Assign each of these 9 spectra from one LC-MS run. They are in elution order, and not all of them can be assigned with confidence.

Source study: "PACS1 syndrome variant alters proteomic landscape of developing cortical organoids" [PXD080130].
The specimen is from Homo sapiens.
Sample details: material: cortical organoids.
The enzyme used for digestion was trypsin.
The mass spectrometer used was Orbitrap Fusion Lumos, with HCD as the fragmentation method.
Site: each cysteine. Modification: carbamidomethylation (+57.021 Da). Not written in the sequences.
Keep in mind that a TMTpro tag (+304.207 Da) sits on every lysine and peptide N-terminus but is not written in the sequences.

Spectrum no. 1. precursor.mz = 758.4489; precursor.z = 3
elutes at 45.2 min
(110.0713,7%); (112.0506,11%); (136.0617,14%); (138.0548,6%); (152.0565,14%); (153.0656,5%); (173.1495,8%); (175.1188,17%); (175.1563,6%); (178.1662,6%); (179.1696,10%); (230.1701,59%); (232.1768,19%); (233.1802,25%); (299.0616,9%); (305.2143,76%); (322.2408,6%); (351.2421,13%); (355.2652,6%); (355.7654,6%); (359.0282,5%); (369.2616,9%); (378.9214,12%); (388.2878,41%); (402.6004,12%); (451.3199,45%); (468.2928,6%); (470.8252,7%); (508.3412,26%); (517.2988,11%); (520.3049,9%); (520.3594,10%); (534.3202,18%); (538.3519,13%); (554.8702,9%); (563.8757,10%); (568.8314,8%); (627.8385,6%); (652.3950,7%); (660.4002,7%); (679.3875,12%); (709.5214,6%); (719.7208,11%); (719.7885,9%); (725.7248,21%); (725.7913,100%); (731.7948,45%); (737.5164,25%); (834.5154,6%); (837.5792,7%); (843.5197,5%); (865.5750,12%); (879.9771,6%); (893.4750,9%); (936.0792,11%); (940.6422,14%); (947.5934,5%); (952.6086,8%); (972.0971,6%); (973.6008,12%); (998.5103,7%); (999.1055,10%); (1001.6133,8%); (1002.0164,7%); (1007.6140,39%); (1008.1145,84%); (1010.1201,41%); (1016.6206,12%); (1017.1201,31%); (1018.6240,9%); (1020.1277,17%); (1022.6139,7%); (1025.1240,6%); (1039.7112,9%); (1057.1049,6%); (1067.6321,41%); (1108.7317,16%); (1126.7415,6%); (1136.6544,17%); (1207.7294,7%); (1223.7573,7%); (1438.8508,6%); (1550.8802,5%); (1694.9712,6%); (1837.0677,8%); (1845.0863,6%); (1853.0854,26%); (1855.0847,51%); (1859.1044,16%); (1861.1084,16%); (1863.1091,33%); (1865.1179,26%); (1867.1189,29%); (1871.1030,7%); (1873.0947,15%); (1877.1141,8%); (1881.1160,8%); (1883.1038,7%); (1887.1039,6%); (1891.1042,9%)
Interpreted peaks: 451.32 [y(1) +K], 508.34 [y(2) +G], 940.64 [y(3) +K], 470.83 [y(3)++], 1039.71 [y(4) +V], 520.36 [y(4)++], 737.52 [b(1) +K], 369.26 [b(1)++], 865.58 [b(2) +Q], 952.61 [b(3) +S], 1067.63 [b(4) +D], 534.32 [b(4)++], 1108.73 [y(5)-H3PO4], 554.87 [y(5)-H3PO4++], 1223.76 [y(6)-H3PO4], 1438.85 [y(8)-H3PO4], 468.29 [b(3)-NH3++], 1136.65 [b(5)-H3PO4], 568.83 [b(5)-H3PO4++], 834.52 [b(7)-H3PO4++], 709.52 [a(1)], 837.58 [a(2)], 725.79 [p-H3PO4+++], 305.21 [whole tag]
Best hit: KQSDS[Phospho]VKGK
Confidence: 0.99
Elemental formula: C72[13C]28H174N17[15N]8O30P; Protein: Small EDRK-rich factor 2 (SERF2, P84101); Observed mass: 2272.325 Da

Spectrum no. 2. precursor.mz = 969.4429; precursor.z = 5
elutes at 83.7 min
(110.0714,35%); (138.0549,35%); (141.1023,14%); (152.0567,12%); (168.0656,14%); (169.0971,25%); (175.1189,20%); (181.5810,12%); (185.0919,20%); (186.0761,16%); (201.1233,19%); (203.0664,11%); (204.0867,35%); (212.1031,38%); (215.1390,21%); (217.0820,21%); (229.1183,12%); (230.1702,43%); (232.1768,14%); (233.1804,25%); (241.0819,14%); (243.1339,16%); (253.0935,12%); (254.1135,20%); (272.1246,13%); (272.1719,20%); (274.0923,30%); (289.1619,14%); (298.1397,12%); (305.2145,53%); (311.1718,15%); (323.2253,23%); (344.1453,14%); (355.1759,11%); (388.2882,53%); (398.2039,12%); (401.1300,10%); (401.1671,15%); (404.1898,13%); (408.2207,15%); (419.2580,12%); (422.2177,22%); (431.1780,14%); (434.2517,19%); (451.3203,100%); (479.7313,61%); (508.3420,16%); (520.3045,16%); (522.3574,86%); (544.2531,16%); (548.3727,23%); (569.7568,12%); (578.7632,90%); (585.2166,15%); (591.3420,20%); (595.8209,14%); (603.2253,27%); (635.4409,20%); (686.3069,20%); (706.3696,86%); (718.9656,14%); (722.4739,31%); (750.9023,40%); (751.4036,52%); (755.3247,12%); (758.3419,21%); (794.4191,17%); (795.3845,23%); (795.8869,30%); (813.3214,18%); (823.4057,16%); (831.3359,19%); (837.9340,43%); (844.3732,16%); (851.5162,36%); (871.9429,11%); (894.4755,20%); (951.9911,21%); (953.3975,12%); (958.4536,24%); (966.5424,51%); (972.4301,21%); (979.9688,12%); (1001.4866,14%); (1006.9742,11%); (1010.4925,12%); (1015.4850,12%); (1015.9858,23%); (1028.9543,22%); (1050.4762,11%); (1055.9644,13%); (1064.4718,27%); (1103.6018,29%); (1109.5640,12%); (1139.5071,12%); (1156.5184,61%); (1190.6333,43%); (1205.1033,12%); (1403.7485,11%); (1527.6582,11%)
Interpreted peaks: 451.32 [y(1) +K], 522.36 [y(2) +A], 635.44 [y(3) +I], 722.47 [y(4) +S], 851.52 [y(5) +E], 966.54 [y(6) +D], 1103.60 [y(7) +H], 1190.63 [y(8) +S], 595.82 [y(8)++], 1403.75 [y(10) +NV], 750.90 [y(11)++ +P], 794.42 [y(12)++ +S], 837.93 [y(13)++ +S], 894.48 [y(14)++ +I], 951.99 [y(15)++ +D], 1109.56 [y(18)++ +SDI], 419.26 [b(1) +N], 520.30 [b(2) +T], 591.34 [b(3) +A], 706.37 [b(4) +D], 422.22 [b(5)++ +H], 958.45 [b(6) +D], 479.73 [b(6)++], 544.25 [b(7)++ +E], 718.97 [b(16)+++], 1156.52 [b(8)-H3PO4], 578.76 [b(8)-H3PO4++], 844.37 [b(12)-H3PO4++], 1028.95 [b(16)-H3PO4++], 1064.47 [b(17)-H3PO4++], 141.10 [internal AP-CO], 169.10 [internal AP], 185.09 [internal PS], 201.12 [internal IS], 203.07 [internal SD], 212.10 [internal PN], 217.08 [internal SE], 229.12 [internal DI], 253.09 [internal DH], 254.11 [internal PSS-H2O], 272.12 [internal PSS], 311.17 [internal PNV], 344.15 [internal DID], 398.20 [internal SPNV], 401.17 [internal PSSE], 431.18 [internal SDID], 603.23 [internal PSSESD], 110.07 [imm(H)], 305.21 [whole tag], 751.40 [y(11)++ isotope]
Best hit: NTADHDES[Phospho]PPRT[Phospho]PTGNAPSSESDIDISSPNVSHDESIAK
Confidence: 0.95
Elemental formula: C182[13C]14H312N52[15N]4O82P2; Protein: Histone acetyltransferase KAT7 (KAT7, O95251); Observed mass: 4842.178 Da

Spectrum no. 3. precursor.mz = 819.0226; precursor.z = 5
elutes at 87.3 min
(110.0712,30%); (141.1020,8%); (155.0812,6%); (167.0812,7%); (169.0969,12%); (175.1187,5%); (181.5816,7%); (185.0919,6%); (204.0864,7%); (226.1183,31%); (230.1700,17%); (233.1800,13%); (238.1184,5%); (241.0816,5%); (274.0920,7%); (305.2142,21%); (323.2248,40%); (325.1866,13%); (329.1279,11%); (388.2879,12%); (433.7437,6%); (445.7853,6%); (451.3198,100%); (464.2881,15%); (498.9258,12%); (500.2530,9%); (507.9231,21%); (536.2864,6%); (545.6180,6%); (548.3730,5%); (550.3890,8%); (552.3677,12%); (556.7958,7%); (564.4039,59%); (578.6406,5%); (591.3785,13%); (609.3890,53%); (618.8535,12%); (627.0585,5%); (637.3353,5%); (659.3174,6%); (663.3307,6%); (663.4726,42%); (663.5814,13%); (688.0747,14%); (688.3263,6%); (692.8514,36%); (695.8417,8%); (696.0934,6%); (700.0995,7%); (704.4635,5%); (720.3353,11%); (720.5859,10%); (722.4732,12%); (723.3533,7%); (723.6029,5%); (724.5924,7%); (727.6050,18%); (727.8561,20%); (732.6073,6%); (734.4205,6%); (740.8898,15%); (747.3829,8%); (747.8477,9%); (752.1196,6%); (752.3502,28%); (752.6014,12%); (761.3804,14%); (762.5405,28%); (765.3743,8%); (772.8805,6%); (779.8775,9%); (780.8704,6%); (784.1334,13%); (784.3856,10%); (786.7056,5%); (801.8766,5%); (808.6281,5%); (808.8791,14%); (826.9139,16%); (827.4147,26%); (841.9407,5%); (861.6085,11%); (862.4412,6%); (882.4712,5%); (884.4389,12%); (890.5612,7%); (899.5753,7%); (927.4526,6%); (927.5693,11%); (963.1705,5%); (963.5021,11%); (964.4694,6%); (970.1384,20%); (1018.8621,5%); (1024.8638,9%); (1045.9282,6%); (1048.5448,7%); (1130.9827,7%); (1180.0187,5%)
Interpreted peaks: 451.32 [y(1) +K], 564.40 [y(2) +L], 663.47 [y(3) +V], 762.54 [y(4) +V], 861.61 [y(5) +V], 927.57 [b(5)], 464.29 [b(5)++], 618.85 [b(8)++ +PPD], 740.89 [b(10)++ +ED], 826.91 [b(12)++ +GD], 899.58 [a(5)], 325.19 [internal PQV], 110.07 [imm(H)], 305.21 [whole tag], 827.41 [b(12)++ isotope]
Best hit: RIQPQPPDEDGDHS[Phospho]DKEDEQPQVVVLK
Confidence: 0.90
Elemental formula: C155[13C]21H284N41[15N]6O61P; Protein: Uncharacterized protein KIAA1143 (KIAA1143, Q96AT1); Observed mass: 4090.077 Da

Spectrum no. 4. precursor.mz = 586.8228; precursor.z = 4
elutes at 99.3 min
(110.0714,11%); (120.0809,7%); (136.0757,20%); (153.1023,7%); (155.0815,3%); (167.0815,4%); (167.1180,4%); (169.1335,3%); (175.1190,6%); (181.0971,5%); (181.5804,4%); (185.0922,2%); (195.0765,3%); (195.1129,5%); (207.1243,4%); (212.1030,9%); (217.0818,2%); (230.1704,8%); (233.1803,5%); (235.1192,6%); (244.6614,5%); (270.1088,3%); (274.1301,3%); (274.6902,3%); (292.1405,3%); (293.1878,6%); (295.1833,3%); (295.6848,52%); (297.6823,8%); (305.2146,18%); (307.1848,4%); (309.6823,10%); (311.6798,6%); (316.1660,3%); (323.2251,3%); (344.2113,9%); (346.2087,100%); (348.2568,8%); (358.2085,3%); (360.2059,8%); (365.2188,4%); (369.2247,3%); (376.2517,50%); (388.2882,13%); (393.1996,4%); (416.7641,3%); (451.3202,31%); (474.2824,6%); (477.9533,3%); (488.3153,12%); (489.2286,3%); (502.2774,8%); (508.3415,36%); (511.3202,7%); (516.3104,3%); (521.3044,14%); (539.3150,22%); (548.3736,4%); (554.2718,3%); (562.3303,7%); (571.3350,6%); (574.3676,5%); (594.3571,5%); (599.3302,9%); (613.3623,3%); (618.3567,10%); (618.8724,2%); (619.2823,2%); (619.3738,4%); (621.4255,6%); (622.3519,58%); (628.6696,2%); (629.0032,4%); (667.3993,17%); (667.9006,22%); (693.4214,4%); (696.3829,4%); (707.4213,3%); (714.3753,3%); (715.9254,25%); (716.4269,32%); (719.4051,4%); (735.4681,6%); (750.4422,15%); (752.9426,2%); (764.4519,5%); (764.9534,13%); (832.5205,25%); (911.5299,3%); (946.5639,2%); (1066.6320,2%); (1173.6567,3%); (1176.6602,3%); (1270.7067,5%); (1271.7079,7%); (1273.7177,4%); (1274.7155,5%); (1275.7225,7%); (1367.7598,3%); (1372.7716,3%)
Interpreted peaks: 451.32 [y(1) +K], 508.34 [y(2) +G], 621.43 [y(3) +L], 735.47 [y(4) +N], 832.52 [y(5) +P], 416.76 [y(5)++], 1066.63 [y(7) +PH], 562.33 [y(8)++ +G], 618.87 [y(9)++ +L], 667.40 [y(10)++ +P], 715.93 [y(11)++ +P], 764.45 [y(12)++ +P], 376.25 [b(1) +A], 539.32 [b(2) +Y], 521.30 [b(2)-H2O], 622.35 [b(3)-H3PO4], 719.41 [b(4)-H3PO4], 348.26 [a(1)], 511.32 [a(2)], 292.14 [internal GPH], 365.22 [internal PPLG], 502.28 [internal PLGPH], 599.33 [internal PPLGPH], 110.07 [imm(H)], 136.08 [imm(Y)], 305.21 [whole tag], 667.90 [y(10)++ isotope], 716.43 [y(11)++ isotope]
Best hit: AYT[Phospho]PPPPLGPHPNLGK
Confidence: 0.99
Elemental formula: C94[13C]14H169N22[15N]4O29P; Protein: Probable helicase with zinc finger domain (HELZ, P42694); Observed mass: 2343.262 Da

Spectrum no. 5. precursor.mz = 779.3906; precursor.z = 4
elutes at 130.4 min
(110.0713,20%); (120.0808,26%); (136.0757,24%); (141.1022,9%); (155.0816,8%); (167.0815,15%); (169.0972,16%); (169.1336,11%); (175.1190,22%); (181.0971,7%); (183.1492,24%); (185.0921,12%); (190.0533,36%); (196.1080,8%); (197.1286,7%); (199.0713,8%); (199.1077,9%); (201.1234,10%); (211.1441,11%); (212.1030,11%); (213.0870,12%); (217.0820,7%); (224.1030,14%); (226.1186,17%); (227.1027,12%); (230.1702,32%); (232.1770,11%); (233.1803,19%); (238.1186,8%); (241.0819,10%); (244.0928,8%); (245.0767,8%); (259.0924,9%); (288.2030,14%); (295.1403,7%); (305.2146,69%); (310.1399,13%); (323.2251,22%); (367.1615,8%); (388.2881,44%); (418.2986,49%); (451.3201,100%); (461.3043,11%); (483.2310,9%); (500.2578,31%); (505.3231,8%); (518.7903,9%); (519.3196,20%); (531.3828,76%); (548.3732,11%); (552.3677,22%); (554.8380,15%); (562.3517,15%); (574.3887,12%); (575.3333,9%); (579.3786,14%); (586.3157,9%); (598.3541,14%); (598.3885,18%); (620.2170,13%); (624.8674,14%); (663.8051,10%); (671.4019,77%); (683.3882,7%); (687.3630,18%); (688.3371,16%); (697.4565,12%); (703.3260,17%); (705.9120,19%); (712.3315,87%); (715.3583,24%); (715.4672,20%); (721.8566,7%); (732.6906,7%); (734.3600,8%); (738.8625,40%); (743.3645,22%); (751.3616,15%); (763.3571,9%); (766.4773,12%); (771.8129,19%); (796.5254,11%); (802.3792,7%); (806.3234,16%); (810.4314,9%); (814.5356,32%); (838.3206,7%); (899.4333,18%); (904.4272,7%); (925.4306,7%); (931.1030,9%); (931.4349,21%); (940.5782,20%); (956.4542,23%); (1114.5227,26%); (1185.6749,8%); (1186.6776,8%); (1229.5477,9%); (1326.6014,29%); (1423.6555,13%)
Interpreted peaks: 175.12 [y(1) +R], 500.26 [y(4) +PNN], 688.34 [y(6) +ST], 802.38 [y(7) +N], 899.43 [y(8) +P], 956.45 [y(9) +G], 1114.52 [y(11) +GT], 1229.55 [y(12) +D], 1326.60 [y(13) +P], 663.81 [y(13)++], 1423.66 [y(14) +P], 712.33 [y(14)++], 418.30 [b(1) +L], 531.38 [b(2) +I], 715.47 [b(4) +PS], 814.54 [b(5) +V], 483.23 [y(4)-NH3], 703.33 [y(14)-H2O++], 697.46 [b(4)-H2O], 796.53 [b(5)-H2O], 940.58 [b(7)-H3PO4], 310.14 [internal PPD], 367.16 [internal PPDG], 305.21 [whole tag]
Best hit: LIPSVGS[Phospho]PASSTPLPPDGTGPNSTPNNR
Confidence: 0.98
Elemental formula: C124[13C]7H214N35[15N]2O48P; Protein: B-cell CLL/lymphoma 9 protein (BCL9, O00512); Observed mass: 3113.533 Da

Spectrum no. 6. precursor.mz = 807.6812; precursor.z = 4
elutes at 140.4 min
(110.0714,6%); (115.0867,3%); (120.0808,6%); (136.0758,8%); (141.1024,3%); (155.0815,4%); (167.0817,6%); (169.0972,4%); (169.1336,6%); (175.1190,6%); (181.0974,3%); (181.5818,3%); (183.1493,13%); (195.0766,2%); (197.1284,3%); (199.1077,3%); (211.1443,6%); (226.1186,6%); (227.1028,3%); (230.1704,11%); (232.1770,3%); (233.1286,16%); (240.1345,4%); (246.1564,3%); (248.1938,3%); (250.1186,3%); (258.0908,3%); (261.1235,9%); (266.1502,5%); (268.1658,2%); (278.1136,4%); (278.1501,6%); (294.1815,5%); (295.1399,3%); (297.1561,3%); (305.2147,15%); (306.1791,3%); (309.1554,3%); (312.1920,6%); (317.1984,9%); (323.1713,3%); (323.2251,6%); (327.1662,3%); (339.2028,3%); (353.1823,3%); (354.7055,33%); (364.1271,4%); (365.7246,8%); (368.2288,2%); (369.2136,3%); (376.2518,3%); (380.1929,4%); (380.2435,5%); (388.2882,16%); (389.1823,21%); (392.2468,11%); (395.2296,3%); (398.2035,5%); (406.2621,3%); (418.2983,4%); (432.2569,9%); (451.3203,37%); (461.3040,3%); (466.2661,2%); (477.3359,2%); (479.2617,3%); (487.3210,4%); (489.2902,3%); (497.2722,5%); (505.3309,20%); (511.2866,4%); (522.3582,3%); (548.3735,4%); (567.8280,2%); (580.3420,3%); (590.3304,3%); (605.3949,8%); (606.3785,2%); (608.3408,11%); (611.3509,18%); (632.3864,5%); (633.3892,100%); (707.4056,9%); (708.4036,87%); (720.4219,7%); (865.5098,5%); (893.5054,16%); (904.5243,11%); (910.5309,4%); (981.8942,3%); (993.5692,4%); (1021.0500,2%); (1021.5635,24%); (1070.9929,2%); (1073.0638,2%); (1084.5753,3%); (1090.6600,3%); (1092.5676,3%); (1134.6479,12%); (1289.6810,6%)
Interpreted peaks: 451.32 [y(1) +K], 611.35 [y(2) +C], 306.18 [y(2)++], 708.40 [y(3) +P], 354.71 [y(3)++], 904.52 [y(5) +PV], 392.25 [b(1) +S], 505.33 [b(2) +I], 633.39 [b(3) +Q], 893.51 [b(5) +PY], 1021.56 [b(6) +Q], 1134.65 [b(7) +I], 1289.68 [y(9)-H3PO4], 487.32 [b(2)-H2O], 477.34 [a(2)], 605.39 [a(3)], 865.51 [a(5)], 993.57 [a(6)], 141.10 [internal PA-CO], 155.08 [internal GP], 169.10 [internal PA], 169.13 [internal PV-CO], 183.15 [internal IP-CO], 197.13 [internal PV], 211.14 [internal IP], 226.12 [internal QP], 233.13 [internal PY-CO], 240.13 [internal PAA], 258.09 [internal PC], 261.12 [internal PY], 294.18 [internal PVP], 297.16 [internal GPAA], 312.19 [internal PIT], 327.17 [internal TGPA], 339.20 [internal IQP], 364.13 [internal S[Phospho]PV], 369.21 [internal PITG], 389.18 [internal QPY], 466.27 [internal PITGP], 136.08 [imm(Y)], 305.21 [whole tag]
Best hit: SIQPYQIPITGPAAVTSQS[Phospho]PVPCK
Confidence: 0.70
Lower-ranked matches: SIQPYQIPITGPAAVTS[Phospho]QSPVPCK (prob. 0.10); SIQPYQIPITGPAAVT[Phospho]SQSPVPCK (prob. 0.05)
Protein: Regulator of MON1-CCZ1 complex (RMC1, Q96DM3); Observed mass: 3226.696 Da

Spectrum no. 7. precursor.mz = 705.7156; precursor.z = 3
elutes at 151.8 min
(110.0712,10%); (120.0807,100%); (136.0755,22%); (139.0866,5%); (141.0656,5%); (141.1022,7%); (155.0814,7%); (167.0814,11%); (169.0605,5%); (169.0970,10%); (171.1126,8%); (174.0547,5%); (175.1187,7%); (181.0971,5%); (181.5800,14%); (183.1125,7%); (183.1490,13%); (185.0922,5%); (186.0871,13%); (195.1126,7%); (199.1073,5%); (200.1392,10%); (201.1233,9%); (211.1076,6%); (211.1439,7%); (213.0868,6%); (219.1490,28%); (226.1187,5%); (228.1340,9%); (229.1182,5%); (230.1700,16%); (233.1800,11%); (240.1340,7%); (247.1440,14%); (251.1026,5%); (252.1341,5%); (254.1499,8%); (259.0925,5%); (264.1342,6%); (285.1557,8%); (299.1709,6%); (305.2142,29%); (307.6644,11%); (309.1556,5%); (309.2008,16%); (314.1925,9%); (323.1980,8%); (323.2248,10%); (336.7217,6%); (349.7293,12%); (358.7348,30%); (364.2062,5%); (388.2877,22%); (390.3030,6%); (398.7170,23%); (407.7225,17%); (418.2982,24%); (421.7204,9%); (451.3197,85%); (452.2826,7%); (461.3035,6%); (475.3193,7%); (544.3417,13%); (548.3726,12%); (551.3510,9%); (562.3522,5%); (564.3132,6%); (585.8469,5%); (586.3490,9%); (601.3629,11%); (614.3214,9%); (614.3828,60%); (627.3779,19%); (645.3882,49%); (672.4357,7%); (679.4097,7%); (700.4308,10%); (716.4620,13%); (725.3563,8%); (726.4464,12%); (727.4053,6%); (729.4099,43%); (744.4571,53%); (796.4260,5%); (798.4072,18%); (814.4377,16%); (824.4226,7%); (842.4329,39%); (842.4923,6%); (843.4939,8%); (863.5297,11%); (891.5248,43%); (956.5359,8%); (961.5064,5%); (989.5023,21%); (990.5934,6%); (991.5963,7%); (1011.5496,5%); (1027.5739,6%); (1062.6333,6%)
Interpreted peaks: 451.32 [y(1) +K], 614.38 [y(2) +Y], 729.41 [y(3) +D], 842.49 [y(4) +L], 956.54 [y(5) +N], 1027.57 [y(6) +A], 418.30 [b(1) +L], 475.32 [b(2) +G], 842.43 [b(5) +S[Phospho]TV], 989.50 [b(6) +F], 544.34 [b(3)-H3PO4], 645.39 [b(4)-H3PO4], 725.36 [b(4)-H2O], 744.46 [b(5)-H3PO4], 824.42 [b(5)-H2O], 891.52 [b(6)-H3PO4], 990.59 [b(7)-H3PO4], 390.30 [a(1)], 614.32 [a(3)], 814.44 [a(5)], 961.51 [a(6)], 171.11 [internal VA], 183.11 [internal TV-H2O], 186.09 [internal AN], 200.14 [internal NL-CO], 201.12 [internal TV], 219.15 [internal VF-CO], 228.13 [internal NL], 229.12 [internal LD], 247.14 [internal VF], 285.16 [internal VAN], 299.17 [internal ANL], 120.08 [imm(F)], 136.08 [imm(Y)], 305.21 [whole tag], 991.60 [b(7)-H3PO4 isotope]
Best hit: LGS[Phospho]TVFVANLDYK
Confidence: 0.80
Lower-ranked matches: LGST[Phospho]VFVANLDYK (prob. 0.20)
Protein: Heterogeneous nuclear ribonucleoprotein M (HNRNPM, P52272); Observed mass: 2114.125 Da

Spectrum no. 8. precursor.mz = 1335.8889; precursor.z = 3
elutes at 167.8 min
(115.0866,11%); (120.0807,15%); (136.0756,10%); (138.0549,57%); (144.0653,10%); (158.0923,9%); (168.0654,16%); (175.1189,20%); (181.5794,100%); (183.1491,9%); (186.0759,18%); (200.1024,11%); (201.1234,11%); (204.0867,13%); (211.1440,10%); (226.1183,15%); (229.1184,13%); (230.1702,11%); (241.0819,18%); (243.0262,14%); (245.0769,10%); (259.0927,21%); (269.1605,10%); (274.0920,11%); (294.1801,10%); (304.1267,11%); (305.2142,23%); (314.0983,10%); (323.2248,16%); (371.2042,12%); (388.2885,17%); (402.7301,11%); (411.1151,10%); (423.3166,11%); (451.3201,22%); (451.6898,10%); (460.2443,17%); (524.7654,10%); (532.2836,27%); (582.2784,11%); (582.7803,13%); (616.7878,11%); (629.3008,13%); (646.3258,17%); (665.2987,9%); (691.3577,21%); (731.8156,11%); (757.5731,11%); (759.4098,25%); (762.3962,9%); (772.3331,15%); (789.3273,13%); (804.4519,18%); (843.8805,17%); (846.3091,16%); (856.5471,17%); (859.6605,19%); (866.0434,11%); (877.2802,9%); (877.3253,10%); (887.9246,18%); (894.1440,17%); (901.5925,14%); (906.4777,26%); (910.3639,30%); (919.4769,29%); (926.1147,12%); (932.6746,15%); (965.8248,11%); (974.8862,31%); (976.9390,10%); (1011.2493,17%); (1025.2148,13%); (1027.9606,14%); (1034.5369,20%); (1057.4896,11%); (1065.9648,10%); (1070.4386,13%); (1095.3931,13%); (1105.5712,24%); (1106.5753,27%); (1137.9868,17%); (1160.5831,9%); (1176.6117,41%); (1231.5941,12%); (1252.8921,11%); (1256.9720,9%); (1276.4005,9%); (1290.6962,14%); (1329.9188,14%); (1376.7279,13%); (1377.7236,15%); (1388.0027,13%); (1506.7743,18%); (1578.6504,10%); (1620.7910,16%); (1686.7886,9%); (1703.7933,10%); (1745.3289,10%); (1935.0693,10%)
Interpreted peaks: 175.12 [y(1) +R], 532.28 [y(5)], 646.33 [y(6) +N], 759.41 [y(7) +L], 906.48 [y(8) +F], 1034.54 [y(9) +Q], 1105.57 [y(10) +A], 1176.61 [y(11) +A], 1376.73 [y(13) +SL], 1620.79 [y(15) +DE], 804.45 [b(4)], 402.73 [b(4)++], 919.48 [b(5) +D], 460.24 [b(5)++], 524.77 [b(6)++ +E], 582.28 [b(7)++ +D], 158.09 [y(1)-NH3], 371.20 [y(3)-NH3], 629.30 [y(6)-NH3], 616.79 [b(8)-H3PO4++], 731.82 [b(10)-H3PO4++], 789.33 [b(11)-H3PO4++], 120.08 [imm(F)], 305.21 [whole tag], 582.78 [b(7)++ isotope], 1106.58 [y(10) isotope], 1377.72 [y(13) isotope]
Best hit: VREDDEDS[Phospho]DDDGS[Phospho]DEEIDESLAAQFLNSGNVR
Confidence: 0.98
Elemental formula: C149[13C]7H244N42[15N]2O75P2; Protein: E3 ubiquitin-protein ligase TRIP12 (TRIP12, Q14669); Observed mass: 4004.645 Da

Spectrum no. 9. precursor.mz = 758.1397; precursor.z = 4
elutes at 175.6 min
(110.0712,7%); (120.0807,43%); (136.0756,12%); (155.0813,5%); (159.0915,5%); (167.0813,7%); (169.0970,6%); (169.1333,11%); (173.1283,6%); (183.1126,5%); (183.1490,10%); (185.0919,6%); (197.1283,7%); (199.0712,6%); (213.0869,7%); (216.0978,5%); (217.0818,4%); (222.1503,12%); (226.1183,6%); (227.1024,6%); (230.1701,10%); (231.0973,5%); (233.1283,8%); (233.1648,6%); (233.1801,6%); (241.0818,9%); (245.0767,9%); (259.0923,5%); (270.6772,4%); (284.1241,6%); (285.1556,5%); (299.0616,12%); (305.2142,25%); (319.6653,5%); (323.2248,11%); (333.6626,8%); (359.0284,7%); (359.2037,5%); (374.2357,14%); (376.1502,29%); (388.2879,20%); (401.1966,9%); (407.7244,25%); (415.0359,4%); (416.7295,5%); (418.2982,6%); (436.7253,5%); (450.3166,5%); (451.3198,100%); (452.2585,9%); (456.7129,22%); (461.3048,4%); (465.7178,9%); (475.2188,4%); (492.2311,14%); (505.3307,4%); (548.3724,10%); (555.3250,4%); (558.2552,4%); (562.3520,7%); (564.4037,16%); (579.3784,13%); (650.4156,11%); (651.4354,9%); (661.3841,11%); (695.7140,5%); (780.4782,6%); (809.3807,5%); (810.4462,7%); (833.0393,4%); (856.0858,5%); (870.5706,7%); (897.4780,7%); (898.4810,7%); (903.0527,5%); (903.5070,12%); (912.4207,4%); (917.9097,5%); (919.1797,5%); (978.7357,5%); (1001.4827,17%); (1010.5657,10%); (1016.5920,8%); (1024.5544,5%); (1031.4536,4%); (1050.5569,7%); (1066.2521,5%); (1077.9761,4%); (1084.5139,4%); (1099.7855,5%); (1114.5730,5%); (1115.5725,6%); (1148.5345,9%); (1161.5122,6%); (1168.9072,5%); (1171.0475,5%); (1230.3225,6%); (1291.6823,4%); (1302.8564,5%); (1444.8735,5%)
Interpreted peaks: 451.32 [y(1) +K], 564.40 [y(2) +I], 651.44 [y(3) +S], 780.48 [y(4) +E], 1010.57 [y(6) +TE], 555.33 [y(7)++ +V], 1050.56 [y(16)++], 1148.53 [b(7)], 912.42 [b(5)-H2O], 285.16 [internal LGN], 376.15 [internal PYD], 475.22 [internal PYDV], 120.08 [imm(F)], 136.08 [imm(Y)], 305.21 [whole tag]
Best hit: S[Phospho]PPYTAFLGNLPYDVTEESIK
Confidence: 0.65
Lower-ranked matches: SPPY[Phospho]TAFLGNLPYDVTEESIK (prob. 0.25)
Protein: Eukaryotic translation initiation factor 4B (EIF4B, P23588); Observed mass: 3028.530 Da